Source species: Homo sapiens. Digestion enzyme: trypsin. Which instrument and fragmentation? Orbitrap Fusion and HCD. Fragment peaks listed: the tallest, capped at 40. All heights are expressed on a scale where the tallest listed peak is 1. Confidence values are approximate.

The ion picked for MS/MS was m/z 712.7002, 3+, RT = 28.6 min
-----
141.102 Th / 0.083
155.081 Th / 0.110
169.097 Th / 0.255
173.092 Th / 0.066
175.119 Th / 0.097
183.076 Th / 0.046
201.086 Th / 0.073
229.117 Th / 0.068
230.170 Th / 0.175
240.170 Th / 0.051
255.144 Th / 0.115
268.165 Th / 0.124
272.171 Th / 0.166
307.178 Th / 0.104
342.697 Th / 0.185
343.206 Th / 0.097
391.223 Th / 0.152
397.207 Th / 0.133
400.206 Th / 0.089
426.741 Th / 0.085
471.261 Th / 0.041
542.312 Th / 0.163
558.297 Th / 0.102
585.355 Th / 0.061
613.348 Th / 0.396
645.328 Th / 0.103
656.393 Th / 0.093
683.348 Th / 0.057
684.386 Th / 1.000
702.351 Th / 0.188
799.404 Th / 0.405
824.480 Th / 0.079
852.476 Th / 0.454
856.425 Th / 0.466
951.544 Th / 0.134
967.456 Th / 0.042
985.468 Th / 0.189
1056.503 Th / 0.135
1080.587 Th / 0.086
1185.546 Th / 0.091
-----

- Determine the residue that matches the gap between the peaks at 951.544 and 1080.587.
  The difference is 129.043, which corresponds to glutamate (E), residue mass 129.043.

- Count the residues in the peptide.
  It has 20 residues.

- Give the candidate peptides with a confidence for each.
  (tmt)-PSQAAPAVEAEGPGSSQAPR [near certain]

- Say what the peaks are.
  y1 175.119, y2 272.171, y3 343.206, y4 471.261, y5 558.297, y6 645.328, y7 702.351, y8 799.404, y8(2+) 400.206, y9 856.425, y10 985.468, y11 1056.503, y12 1185.546, b3 542.312, b4 613.348, b5 684.386, b7 852.476, b8 951.544, b9 1080.587, y2-17 255.144, y10-18 967.456, a4 585.355, a5 656.393, a7 824.480, internal-AP-28 141.102, internal-GP 155.081, internal-AP 169.097, internal-EA-28 173.092, internal-EA-18 183.076, internal-EA 201.086, internal-VE 229.117, internal-PAV 268.165, internal-PAVE 397.207, intact tag 230.170

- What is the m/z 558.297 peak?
  The peak at m/z 558.297 belongs to y5, i.e. the last 5 residues (SQAPR), charge 1+.

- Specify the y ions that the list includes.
  y1, y2, y3, y4, y5, y6, y7, y8, y9, y10, y11 and y12.